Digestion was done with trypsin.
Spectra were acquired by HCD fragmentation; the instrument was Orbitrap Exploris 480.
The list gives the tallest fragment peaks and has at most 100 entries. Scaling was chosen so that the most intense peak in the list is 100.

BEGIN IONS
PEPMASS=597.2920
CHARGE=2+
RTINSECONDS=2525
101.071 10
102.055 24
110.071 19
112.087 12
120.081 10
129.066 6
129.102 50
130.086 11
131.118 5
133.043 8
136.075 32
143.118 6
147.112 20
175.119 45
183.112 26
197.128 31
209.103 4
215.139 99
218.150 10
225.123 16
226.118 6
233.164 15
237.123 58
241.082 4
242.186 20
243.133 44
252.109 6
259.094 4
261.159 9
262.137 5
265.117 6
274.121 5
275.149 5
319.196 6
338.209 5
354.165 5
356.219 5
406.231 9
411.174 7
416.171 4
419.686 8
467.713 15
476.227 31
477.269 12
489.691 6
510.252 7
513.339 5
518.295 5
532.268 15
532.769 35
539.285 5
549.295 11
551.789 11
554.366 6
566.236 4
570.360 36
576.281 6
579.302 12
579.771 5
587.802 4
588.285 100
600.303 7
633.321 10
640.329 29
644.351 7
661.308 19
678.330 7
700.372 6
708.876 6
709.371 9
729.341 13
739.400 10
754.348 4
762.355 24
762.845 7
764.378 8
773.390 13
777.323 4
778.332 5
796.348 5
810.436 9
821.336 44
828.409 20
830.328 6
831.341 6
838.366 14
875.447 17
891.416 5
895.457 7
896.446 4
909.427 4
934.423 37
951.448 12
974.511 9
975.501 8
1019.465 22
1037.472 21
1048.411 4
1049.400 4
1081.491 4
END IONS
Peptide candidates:
1) EILC[Carbamidomethyl]ESMRR: 0.99
Theoretical neutral mass: 1192.5693 Da; Mass error: +0.2 ppm; Bond coverage: 6 of 8; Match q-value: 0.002; Neutral mass: 1192.569 Da; Order not shown by the fragments: S6-R8
Explained peaks: {"a1": 102.055, "immonium R-NH3": 112.087, "immonium C(cam)": 133.043, "y1": 175.119, "a2": 215.139, "b2-H2O": 225.123, "b2": 243.133, "int LC[Carbamidomethyl]": 274.121, "y4++": 275.149, "b3-H2O": 338.209, "b3": 356.219, "y6-NH3++": 411.174, "y6++": 419.686, "y7-NH3++": 467.713, "y7++": 476.227, "y4-NH3": 532.268, "y8++": 532.769, "y4": 549.295, "precursor-H2O++": 588.285, "y5-NH3": 661.308, "y5": 678.330, "y6-NH3": 821.336, "y6": 838.366, "y7-NH3": 934.423, "y7": 951.448, "b8": 1019.465}
Apparently also in the isolation window: TYGGHGEQM[Oxidation]AVYASTAK, 3+, precursor 596.27. Ions: y1 147.112, y2 218.150, b2 265.117, y3 319.196, y4 406.231, y5 477.269, y6 640.329, y7 739.400, y8 810.436, b10 1048.411